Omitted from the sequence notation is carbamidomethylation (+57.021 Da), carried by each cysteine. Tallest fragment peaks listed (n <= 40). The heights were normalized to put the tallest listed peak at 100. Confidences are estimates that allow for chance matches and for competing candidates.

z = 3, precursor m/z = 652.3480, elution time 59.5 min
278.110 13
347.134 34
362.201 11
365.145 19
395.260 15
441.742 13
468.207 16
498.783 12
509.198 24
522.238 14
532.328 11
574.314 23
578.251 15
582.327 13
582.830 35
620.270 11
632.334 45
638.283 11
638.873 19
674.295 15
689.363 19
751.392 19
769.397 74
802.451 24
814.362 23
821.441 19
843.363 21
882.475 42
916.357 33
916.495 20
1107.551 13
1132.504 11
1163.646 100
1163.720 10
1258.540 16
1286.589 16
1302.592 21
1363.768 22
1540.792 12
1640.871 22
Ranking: {"NTVYNSLPAIIHGNVNTK": "90%"}
Formula: C86H139N25O27
Share of listed intensity explained: 48%
Bond coverage: 8 of 17
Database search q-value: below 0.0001
Measured neutral mass: 1954.022 Da
Order taken from the database: N1-V3, Y4-N5, P8-I10, G13-V15, N16-K18
Interpreted peaks:
278.110 13 n/a
347.134 34 YNS-H2O internal
362.201 11 y3
365.145 19 YNS internal
395.260 15 n/a
441.742 13 y8++
468.207 16 n/a
498.783 12 n/a
509.198 24 n/a
522.238 14 n/a
532.328 11 n/a
574.314 23 n/a
578.251 15 n/a
582.327 13 y11++
582.830 35 n/a
620.270 11 n/a
632.334 45 y6
638.283 11 n/a
638.873 19 y12++
674.295 15 n/a
689.363 19 n/a
751.392 19 y7-H2O
769.397 74 y7
802.451 24 n/a
814.362 23 n/a
821.441 19 n/a
843.363 21 n/a
882.475 42 y8
916.357 33 n/a
916.495 20 n/a
1107.551 13 n/a
1132.504 11 n/a
1163.646 100 y11
1163.720 10 n/a
1258.540 16 n/a
1286.589 16 n/a
1302.592 21 n/a
1363.768 22 y13
1540.792 12 n/a
1640.871 22 y15

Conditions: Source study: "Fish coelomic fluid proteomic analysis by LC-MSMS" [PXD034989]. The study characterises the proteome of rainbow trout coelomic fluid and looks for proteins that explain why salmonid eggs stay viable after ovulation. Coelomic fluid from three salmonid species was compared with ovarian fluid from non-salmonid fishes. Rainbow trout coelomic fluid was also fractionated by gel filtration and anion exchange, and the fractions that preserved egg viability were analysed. Proteins were subjected to digestion with trypsin. The experiment used timsTOF Pro as its mass spectrometer.